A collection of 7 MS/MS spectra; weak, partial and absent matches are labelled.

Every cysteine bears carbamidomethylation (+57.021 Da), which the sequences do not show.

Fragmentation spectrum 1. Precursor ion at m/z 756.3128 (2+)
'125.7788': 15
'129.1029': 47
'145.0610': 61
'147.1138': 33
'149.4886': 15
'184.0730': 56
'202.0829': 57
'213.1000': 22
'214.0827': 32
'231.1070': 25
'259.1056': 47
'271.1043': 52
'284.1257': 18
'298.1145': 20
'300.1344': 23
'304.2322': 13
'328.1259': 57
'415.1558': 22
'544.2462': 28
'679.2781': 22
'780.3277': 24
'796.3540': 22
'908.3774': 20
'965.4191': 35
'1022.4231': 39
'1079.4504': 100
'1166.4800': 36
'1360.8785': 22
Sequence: SNGDIGKCM[+15.9949]EDNR
Chance of being right: 0.85
PTMs: oxidation on M9 | Share of listed intensity explained: 22% | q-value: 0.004
Explained peaks:
m/z 202.0829: b_2 +SN
m/z 259.1056: b_3 +G
m/z 544.2462: b_6 +DIG
m/z 184.0730: b_2-H2O
m/z 231.1070: a_3

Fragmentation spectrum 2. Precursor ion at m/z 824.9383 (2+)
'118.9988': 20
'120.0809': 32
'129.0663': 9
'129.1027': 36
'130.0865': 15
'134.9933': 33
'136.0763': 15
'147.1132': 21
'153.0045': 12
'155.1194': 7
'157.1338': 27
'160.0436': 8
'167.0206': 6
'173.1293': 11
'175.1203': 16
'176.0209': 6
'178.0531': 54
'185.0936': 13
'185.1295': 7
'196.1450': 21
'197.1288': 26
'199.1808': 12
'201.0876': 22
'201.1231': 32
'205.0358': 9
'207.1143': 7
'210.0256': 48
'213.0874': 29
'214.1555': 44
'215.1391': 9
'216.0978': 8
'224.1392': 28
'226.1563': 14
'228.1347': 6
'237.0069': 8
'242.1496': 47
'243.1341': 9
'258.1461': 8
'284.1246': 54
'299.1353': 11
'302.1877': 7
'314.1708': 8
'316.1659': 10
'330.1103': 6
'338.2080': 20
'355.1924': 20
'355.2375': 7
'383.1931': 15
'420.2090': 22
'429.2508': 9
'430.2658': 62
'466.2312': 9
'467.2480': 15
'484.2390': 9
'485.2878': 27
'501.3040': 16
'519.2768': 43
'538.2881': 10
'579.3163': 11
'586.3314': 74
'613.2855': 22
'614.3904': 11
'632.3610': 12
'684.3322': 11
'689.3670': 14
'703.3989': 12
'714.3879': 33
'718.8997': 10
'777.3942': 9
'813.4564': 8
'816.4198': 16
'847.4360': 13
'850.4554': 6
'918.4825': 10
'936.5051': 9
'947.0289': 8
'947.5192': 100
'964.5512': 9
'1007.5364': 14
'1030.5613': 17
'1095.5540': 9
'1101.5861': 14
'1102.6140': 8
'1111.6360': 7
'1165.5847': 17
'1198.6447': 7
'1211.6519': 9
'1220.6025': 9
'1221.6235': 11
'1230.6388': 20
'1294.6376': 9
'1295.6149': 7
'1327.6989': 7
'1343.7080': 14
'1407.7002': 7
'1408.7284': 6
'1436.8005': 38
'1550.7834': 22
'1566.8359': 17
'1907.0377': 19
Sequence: QLIEAM[+15.9949]PFAIVGSEK
Chance of being right: 0.99
PTMs: oxidation on M6 | Share of listed intensity explained: 34% | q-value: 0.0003
Explained peaks:
m/z 147.1132: y_1 +K
m/z 420.2090: y_4 +GSE
m/z 519.2768: y_5 +V
m/z 632.3610: y_6 +I
m/z 703.3989: y_7 +A
m/z 850.4554: y_8 +F
m/z 947.5192: y_9 +P
m/z 1165.5847: y_11 +AM[+15.9949]
m/z 1294.6376: y_12 +E
m/z 242.1496: b_2 +QL
m/z 355.2375: b_3 +I
m/z 129.1027: y_1-H2O
m/z 130.0865: y_1-NH3
m/z 258.1461: y_2-H2O
m/z 1030.5613: y_10-CH4SO
m/z 1101.5861: y_11-CH4SO
m/z 1230.6388: y_12-CH4SO
m/z 224.1392: b_2-H2O
m/z 338.2080: b_3-NH3
m/z 467.2480: b_4-NH3
m/z 538.2881: b_5-NH3
m/z 684.3322: b_6-H2O
m/z 1211.6519: b_11-H2O
m/z 214.1555: a_2
m/z 816.4198: prec-NH3^2
m/z 314.1708: int. IEA
m/z 316.1659: int. PFA
m/z 429.2508: int. PFAI
m/z 120.0809: F immonium

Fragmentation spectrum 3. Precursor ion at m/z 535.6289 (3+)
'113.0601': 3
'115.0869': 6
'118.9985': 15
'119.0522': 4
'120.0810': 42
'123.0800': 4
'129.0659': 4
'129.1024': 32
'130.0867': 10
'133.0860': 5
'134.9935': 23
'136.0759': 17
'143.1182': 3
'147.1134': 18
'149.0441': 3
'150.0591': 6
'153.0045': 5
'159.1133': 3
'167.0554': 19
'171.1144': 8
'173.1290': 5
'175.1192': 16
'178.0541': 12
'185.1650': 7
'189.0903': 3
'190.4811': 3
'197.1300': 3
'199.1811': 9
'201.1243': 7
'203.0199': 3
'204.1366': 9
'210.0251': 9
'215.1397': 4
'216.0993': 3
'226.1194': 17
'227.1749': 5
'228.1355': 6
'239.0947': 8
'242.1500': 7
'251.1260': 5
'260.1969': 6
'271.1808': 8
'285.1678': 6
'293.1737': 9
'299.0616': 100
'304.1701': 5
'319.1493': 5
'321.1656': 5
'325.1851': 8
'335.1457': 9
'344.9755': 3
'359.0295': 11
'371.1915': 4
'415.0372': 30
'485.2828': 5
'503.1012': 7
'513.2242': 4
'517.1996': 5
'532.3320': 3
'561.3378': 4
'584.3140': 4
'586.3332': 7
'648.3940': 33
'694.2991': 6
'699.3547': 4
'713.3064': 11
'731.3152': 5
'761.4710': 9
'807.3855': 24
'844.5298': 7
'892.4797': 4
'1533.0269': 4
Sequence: QSISDAELLLSSTIK
Chance of being right: 0.90
PTMs: none | Share of listed intensity explained: 19% | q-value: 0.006
Explained peaks:
m/z 147.1134: y_1 +K
m/z 260.1969: y_2 +I
m/z 648.3940: y_6
m/z 761.4710: y_7 +L
m/z 216.0993: b_2 +QS
m/z 731.3152: b_7
m/z 129.1024: y_1-H2O
m/z 130.0867: y_1-NH3
m/z 586.3332: y_11-H2O^2
m/z 513.2242: b_5-H2O
m/z 713.3064: b_7-H2O

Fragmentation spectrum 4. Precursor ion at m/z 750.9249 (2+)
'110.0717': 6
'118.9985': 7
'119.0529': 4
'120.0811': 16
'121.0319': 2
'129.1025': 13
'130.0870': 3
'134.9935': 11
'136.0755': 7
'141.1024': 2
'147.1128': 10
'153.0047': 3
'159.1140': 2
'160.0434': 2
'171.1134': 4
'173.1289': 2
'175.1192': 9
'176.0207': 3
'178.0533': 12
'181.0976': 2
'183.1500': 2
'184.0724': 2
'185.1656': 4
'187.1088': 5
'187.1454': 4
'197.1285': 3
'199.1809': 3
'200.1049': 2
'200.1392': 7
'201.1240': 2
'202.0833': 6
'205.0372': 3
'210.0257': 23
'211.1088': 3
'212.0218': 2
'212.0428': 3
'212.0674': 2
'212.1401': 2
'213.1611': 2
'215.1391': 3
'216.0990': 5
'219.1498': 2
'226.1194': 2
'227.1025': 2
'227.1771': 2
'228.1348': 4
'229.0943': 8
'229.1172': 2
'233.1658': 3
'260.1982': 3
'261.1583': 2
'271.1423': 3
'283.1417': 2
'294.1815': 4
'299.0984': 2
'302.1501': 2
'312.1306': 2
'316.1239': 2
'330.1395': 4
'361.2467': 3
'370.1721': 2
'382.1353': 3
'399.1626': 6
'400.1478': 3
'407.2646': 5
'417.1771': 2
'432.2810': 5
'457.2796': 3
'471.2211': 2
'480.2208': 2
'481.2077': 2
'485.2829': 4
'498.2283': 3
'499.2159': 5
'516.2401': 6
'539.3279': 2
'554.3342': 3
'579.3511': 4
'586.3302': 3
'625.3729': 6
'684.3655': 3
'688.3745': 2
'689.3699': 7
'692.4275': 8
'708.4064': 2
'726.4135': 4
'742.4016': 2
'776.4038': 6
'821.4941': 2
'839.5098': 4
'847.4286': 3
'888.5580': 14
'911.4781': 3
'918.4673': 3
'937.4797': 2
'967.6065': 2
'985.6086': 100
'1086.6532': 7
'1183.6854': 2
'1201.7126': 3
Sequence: VSNNTPPVLFATLK
Chance of being right: 0.99
PTMs: none | Share of listed intensity explained: 47% | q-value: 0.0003
Explained peaks:
m/z 147.1128: y_1 +K
m/z 260.1982: y_2 +L
m/z 361.2467: y_3 +T
m/z 432.2810: y_4 +A
m/z 579.3511: y_5 +F
m/z 692.4275: y_6 +L
m/z 888.5580: y_8 +PV
m/z 985.6086: y_9 +P
m/z 1086.6532: y_10 +T
m/z 187.1088: b_2 +VS
m/z 516.2401: b_5 +NNT
m/z 129.1025: y_1-H2O
m/z 130.0870: y_1-NH3
m/z 967.6065: y_9-H2O
m/z 1183.6854: y_11-NH3
m/z 283.1417: b_3-H2O
m/z 498.2283: b_5-H2O
m/z 499.2159: b_5-NH3
m/z 159.1140: a_2
m/z 742.4016: prec-NH3^2
m/z 294.1815: int. PPV
m/z 312.1306: int. NNT-H2O
m/z 316.1239: int. SNN
m/z 330.1395: int. NNT
m/z 407.2646: int. PPVL
m/z 457.2796: int. PVLF
m/z 554.3342: int. PPVLF
m/z 625.3729: int. PPVLFA
m/z 120.0811: F immonium

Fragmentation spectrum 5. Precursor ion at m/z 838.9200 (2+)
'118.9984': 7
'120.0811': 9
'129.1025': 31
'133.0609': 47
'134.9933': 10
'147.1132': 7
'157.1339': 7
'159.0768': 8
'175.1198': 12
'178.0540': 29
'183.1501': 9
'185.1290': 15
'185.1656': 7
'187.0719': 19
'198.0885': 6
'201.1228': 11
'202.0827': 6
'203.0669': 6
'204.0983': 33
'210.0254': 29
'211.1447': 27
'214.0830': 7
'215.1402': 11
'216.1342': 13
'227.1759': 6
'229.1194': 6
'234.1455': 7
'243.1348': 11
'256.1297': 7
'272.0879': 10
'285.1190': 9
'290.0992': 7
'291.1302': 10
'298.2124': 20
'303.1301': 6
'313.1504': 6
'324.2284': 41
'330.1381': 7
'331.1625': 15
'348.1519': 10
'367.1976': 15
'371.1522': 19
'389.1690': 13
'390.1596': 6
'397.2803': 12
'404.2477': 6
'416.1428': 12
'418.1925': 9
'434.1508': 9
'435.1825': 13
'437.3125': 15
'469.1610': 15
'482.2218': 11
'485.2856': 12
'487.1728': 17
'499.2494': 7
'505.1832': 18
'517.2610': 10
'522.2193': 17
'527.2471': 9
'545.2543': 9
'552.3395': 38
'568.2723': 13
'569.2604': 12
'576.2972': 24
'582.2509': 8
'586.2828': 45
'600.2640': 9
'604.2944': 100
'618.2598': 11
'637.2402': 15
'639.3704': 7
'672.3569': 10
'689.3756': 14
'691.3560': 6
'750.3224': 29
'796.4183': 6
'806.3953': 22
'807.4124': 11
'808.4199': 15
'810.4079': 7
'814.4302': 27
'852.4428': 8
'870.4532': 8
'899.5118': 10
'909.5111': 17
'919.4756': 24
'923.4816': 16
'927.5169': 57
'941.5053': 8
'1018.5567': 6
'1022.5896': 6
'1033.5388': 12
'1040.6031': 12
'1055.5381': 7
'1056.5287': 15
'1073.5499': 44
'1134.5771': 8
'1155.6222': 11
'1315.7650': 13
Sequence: SKDSSVPLIIDSSGSAN
Chance of being right: 0.99
PTMs: none | Share of listed intensity explained: 55% | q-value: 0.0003
Explained peaks:
m/z 133.0609: y_1 +N
m/z 204.0983: y_2 +A
m/z 291.1302: y_3 +S
m/z 348.1519: y_4 +G
m/z 435.1825: y_5 +S
m/z 522.2193: y_6 +S
m/z 637.2402: y_7 +D
m/z 750.3224: y_8 +I
m/z 1073.5499: y_11 +PLI
m/z 216.1342: b_2 +SK
m/z 331.1625: b_3 +D
m/z 418.1925: b_4 +S
m/z 604.2944: b_6 +SV
m/z 814.4302: b_8 +PL
m/z 927.5169: b_9 +I
m/z 1040.6031: b_10 +I
m/z 1155.6222: b_11 +D
m/z 187.0719: y_2-NH3
m/z 330.1381: y_4-H2O
m/z 1055.5381: y_11-H2O
m/z 1056.5287: y_11-NH3
m/z 313.1504: b_3-H2O
m/z 586.2828: b_6-H2O
m/z 796.4183: b_8-H2O
m/z 909.5111: b_9-H2O
m/z 1022.5896: b_10-H2O
m/z 576.2972: a_6
m/z 159.0768: int. SA
m/z 183.1501: int. PL-CO
m/z 201.1228: int. ID-CO
m/z 203.0669: int. DS
m/z 211.1447: int. PL
m/z 227.1759: int. LI
m/z 229.1194: int. ID
m/z 272.0879: int. DSS-H2O
m/z 290.0992: int. DSS
m/z 303.1301: int. SGSA
m/z 324.2284: int. PLI
m/z 389.1690: int. DSSV
m/z 437.3125: int. PLII
m/z 552.3395: int. PLIID
m/z 639.3704: int. PLIIDS

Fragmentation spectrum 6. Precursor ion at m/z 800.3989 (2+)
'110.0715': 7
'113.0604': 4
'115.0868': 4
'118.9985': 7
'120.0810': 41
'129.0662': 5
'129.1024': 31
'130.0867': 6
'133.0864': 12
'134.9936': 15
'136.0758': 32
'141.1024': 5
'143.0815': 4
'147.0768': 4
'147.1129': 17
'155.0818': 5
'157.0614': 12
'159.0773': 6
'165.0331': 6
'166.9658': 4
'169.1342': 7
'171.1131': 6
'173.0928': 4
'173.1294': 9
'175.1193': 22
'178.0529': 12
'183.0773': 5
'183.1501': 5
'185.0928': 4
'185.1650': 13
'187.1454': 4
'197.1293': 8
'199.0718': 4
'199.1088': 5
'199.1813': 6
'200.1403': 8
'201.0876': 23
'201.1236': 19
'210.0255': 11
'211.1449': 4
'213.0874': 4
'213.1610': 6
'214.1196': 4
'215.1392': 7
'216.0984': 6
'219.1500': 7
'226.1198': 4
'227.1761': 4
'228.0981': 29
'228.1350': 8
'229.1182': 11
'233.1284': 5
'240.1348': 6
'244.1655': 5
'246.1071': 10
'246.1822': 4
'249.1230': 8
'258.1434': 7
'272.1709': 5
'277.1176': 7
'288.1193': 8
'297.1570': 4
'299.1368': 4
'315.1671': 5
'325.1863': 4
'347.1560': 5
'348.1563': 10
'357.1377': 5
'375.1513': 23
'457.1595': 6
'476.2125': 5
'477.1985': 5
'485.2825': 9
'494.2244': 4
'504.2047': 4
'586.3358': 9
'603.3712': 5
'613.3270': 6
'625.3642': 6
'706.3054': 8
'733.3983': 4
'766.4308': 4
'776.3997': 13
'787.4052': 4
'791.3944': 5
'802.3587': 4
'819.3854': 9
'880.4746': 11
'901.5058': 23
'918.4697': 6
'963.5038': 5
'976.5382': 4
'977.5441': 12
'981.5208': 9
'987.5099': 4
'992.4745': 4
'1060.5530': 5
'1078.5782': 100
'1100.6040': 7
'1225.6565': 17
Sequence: SSAEFPTNYTELLK
Chance of being right: 0.99
PTMs: none | Share of listed intensity explained: 44% | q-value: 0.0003
Explained peaks:
m/z 147.1129: y_1 +K
m/z 603.3712: y_5
m/z 766.4308: y_6 +Y
m/z 880.4746: y_7 +N
m/z 981.5208: y_8 +T
m/z 1078.5782: y_9 +P
m/z 1225.6565: y_10 +F
m/z 613.3270: y_10^2
m/z 246.1071: b_3 +SSA
m/z 375.1513: b_4 +E
m/z 129.1024: y_1-H2O
m/z 130.0867: y_1-NH3
m/z 963.5038: y_8-H2O
m/z 157.0614: b_2-H2O
m/z 228.0981: b_3-H2O
m/z 357.1377: b_4-H2O
m/z 504.2047: b_5-H2O
m/z 147.0768: a_2
m/z 347.1560: a_4
m/z 791.3944: prec-H2O^2
m/z 288.1193: int. SAE
m/z 348.1563: int. AEF
m/z 476.2125: int. PTNY
m/z 706.3054: int. PTNYTE
m/z 120.0810: F immonium
m/z 136.0758: Y immonium

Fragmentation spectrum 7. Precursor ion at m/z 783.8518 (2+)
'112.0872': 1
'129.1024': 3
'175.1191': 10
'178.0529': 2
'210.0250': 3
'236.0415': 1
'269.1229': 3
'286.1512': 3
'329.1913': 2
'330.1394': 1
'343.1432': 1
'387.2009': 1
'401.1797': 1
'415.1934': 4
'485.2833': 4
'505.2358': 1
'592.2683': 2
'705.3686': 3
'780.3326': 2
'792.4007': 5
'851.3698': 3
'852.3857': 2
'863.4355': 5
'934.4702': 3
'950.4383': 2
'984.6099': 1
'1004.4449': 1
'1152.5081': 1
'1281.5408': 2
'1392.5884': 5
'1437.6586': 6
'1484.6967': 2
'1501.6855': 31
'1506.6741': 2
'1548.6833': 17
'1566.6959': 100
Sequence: REEAAWDGGHGPER
Chance of being right: 0.60
Explained peaks:
m/z 175.1191: y_1 +R
m/z 1152.5081: y_11
m/z 1281.5408: y_12 +E
m/z 286.1512: b_2 +RE
m/z 415.1934: b_3 +E
m/z 1392.5884: b_13
m/z 269.1229: b_2-NH3
m/z 387.2009: a_3
m/z 1566.6959: prec
m/z 112.0872: R-NH3 immonium

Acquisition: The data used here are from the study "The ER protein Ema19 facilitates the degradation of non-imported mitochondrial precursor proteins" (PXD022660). Species in the dataset: Chlamydomonas reinhardtii and Saccharomyces cerevisiae. Proteins were digested with trypsin. Tandem mass spectra were obtained on Q Exactive HF. Peaks come from MaxQuant's processed lists, in which most multiply charged fragments are given as 1+.